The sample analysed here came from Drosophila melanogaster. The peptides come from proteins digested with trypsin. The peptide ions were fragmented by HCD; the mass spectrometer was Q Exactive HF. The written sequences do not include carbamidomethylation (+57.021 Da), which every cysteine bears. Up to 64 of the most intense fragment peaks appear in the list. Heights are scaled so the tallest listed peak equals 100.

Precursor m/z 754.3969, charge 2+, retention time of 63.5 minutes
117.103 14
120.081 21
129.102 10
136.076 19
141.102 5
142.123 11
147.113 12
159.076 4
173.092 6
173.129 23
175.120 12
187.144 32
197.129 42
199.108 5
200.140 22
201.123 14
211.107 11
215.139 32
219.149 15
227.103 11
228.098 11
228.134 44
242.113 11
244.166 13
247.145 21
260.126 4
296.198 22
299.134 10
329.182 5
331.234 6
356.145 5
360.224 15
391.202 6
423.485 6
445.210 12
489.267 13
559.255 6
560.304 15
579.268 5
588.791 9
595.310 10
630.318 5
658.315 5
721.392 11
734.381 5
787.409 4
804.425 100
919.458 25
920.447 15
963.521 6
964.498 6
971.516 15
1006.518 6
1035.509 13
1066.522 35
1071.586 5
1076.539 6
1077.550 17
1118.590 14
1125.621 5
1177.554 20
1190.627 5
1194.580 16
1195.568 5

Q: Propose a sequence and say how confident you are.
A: ITVQFDPFAENVK [99%]

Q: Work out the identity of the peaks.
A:
m/z 120.081: immonium F
m/z 129.102: y1-H2O
m/z 147.113: y1
m/z 173.129: TV-CO internal
m/z 187.144: a2
m/z 197.129: b2-H2O
m/z 200.140: VQ-CO internal
m/z 201.123: TV internal
m/z 215.139: b2
m/z 228.134: VQ internal
m/z 296.198: b3-H2O
m/z 329.182: TVQ internal
m/z 360.224: y3
m/z 445.210: PFAE internal
m/z 489.267: y4
m/z 559.255: PFAEN internal
m/z 560.304: y5
m/z 588.791: y10-H2O^2
m/z 658.315: PFAENV internal
m/z 804.425: y7
m/z 919.458: y8
m/z 1066.522: y9
m/z 1177.554: y10-NH3
m/z 1194.580: y10

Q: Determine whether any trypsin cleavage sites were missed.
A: Missed cleavages: none.

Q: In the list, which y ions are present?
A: y1, y3, y4, y5, y7, y8, y9 and y10.

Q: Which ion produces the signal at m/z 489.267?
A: m/z 489.267 is labelled y4, which refers to the last 4 residues (ENVK), charge 1+.

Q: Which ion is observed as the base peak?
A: m/z 804.425 corresponds to y7, i.e. the last 7 residues (PFAENVK), charge 1+.